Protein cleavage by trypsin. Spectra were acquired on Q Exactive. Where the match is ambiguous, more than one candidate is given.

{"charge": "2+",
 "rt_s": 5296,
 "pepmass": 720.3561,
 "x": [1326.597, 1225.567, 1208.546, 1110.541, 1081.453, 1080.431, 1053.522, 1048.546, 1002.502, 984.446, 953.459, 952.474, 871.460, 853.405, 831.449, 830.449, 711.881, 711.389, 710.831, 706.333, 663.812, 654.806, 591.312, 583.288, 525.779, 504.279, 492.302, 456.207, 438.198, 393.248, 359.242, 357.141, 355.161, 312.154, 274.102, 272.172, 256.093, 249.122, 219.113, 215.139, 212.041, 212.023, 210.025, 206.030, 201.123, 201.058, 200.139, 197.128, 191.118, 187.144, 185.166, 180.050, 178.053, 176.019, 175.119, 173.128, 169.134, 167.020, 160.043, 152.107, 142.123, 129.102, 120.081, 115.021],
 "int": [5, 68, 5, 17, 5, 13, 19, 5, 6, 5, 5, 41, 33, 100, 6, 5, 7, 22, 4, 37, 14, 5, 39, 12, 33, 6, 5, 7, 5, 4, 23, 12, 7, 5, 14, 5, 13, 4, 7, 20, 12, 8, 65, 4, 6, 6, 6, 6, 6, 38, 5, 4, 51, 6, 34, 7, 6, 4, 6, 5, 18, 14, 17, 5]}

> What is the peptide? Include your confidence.
LTDGTVFDSSIER
Est. probability: 99%

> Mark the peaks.
175.119 y1
504.279 y4
591.312 y5
706.333 y6
853.405 y7
952.474 y8
1053.522 y9
1110.541 y10
1225.567 y11
663.812 y12(2+)
215.139 b2
1208.546 y11-NH3
654.806 y12-H2O(2+)
197.128 b2-H2O
312.154 b3-H2O
187.144 a2
173.128 internal TV-CO
201.123 internal TV
256.093 internal TDG-H2O
274.102 internal TDG
120.081 immonium F

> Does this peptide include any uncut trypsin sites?
No missed sites.

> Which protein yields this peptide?
Peptidyl-prolyl cis-trans isomerase (PA3262, Q9HYX8), residues 153 to 165.

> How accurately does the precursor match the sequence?
Calculated m/z 720.3543 implies an error of +2.5 ppm.